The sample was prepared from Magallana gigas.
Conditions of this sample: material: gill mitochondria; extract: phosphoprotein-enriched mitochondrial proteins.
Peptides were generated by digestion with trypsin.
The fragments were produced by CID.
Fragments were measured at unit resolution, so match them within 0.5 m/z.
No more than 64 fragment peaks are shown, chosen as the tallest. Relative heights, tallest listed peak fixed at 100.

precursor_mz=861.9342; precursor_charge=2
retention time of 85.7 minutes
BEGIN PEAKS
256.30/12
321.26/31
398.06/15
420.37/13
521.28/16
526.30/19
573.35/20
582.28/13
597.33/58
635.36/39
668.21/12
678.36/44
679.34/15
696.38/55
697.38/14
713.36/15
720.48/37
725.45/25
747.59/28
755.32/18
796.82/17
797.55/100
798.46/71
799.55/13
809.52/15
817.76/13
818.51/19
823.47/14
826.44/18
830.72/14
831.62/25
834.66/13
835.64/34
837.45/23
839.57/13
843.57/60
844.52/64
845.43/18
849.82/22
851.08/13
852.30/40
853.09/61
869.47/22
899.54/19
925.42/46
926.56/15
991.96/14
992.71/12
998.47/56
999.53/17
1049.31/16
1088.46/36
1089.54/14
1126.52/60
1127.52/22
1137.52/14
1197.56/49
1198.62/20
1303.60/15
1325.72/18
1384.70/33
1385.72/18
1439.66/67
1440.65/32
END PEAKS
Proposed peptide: (cam)-ILNQAQEAYNTVSSK 0.70; or none of these 0.30
Observed mass: 1721.854 Da
Identified fragments: 256.30: a2, 321.26: y3, 420.37: y4, 521.28: y5, 526.30: b4, 597.33: b5, 635.36: y6, 720.48: y13++, 725.45: b6, 826.44: a7, 837.45: b7-NH3, 853.09: precursor-H2O++, 869.47: y8, 925.42: b8, 926.56: b8 isotope, 998.47: y9, 999.53: y9 isotope, 1088.46: b9, 1089.54: b9 isotope, 1126.52: y10, 1127.52: y10 isotope, 1197.56: y11, 1198.62: y11 isotope, 1303.60: b11, 1325.72: y12, 1384.70: b12-H2O, 1385.72: b12-H2O isotope, 1439.66: y13, 1440.65: y13 isotope